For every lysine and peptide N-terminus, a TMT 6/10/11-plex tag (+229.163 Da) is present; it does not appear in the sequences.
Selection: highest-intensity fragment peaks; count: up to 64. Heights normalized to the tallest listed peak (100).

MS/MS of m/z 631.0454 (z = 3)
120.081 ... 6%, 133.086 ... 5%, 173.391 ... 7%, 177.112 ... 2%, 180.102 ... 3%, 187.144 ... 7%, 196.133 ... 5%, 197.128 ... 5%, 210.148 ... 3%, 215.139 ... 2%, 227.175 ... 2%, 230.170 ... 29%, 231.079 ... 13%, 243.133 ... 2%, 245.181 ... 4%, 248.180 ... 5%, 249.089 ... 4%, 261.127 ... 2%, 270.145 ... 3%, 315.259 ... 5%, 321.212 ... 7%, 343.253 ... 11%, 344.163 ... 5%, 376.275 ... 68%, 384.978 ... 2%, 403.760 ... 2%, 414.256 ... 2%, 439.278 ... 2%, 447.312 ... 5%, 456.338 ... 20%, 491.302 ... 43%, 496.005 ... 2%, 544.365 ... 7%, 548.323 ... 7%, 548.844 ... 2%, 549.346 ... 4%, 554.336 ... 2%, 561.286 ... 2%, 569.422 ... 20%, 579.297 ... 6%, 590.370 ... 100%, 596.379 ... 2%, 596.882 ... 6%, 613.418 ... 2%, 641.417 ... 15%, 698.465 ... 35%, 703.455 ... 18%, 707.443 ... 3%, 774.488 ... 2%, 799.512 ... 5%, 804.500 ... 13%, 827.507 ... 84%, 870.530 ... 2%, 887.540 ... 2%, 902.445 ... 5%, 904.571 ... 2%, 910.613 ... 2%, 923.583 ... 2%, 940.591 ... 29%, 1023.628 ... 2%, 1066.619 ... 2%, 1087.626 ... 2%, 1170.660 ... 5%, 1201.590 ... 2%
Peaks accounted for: internal-TI-CO at 187.144, internal-TI-H2O at 197.128, internal-TI at 215.139, internal-LL at 227.175, whole tag at 230.170, internal-M[Oxidation]T-H2O at 231.079, internal-LE at 243.133, internal-M[Oxidation]T at 249.089, internal-LM[Oxidation] at 261.127, a1 at 315.259, b1 at 343.253, y1 at 376.275, b2 at 456.338, y2 at 491.302, b3 at 569.422, y3 at 590.370, b4 at 698.465, y4 at 703.455, a5 at 799.512, y5 at 804.500, b5 at 827.507, y6-CH4SO at 887.540, b6 at 940.591, b7-CH4SO at 1023.628, b7 at 1087.626, b8-H2O at 1170.660
Ranking:
* LLLEELM[Oxidation]TIVDK | 99%
PTMs: oxidation on M7
Theoretical neutral mass: 1890.1153 Da
Precursor mass error: -0.5 ppm
Explained intensity: 78%
Bond coverage: 11 of 11
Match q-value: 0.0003

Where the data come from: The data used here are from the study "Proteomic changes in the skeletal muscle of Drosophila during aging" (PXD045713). The sample analysed here came from Drosophila melanogaster. Conditions of this sample: run type: fraction series; strain: w1118; material: thorax (skeletal muscle), male; mixed conditions: age 1 week and 8 weeks; fraction: 12. Cleaved with trypsin. Fragmentation: HCD; instrument: Orbitrap Fusion.